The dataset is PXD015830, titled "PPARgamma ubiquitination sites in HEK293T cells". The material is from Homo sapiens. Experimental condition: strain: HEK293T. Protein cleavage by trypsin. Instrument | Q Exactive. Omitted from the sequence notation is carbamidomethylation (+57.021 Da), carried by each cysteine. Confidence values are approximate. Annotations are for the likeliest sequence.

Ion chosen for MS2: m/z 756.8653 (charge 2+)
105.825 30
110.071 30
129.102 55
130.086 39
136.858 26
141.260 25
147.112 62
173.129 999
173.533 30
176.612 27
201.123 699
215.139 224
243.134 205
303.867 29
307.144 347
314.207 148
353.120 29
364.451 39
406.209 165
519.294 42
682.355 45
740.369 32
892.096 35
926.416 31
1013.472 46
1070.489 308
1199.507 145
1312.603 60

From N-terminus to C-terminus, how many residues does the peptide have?
13 amino acid residues.

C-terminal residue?
K = lysine.

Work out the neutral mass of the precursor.
1511.716 Da, calculated as (m/z − 1.00728) × 2.

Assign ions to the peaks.
147.112: y1 +K
307.144: y2 +C
406.209: y3 +V
519.294: y4 +L
682.355: y5 +Y
926.416: y7 +DE
1013.472: y8 +S
1070.489: y9 +G
1199.507: y10 +E
1312.603: y11 +L
201.123: b2 +SI
314.207: b3 +L
129.102: y1-H2O
130.086: y1-NH3
173.129: a2
215.139: int. LE-CO
243.134: int. LE

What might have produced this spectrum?
SILEGSDEYLVCK - 0.99

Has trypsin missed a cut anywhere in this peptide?
The peptide contains none.

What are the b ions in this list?
b2 and b3.

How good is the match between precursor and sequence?
Calculated m/z 756.8662 implies an error of -1.1 ppm.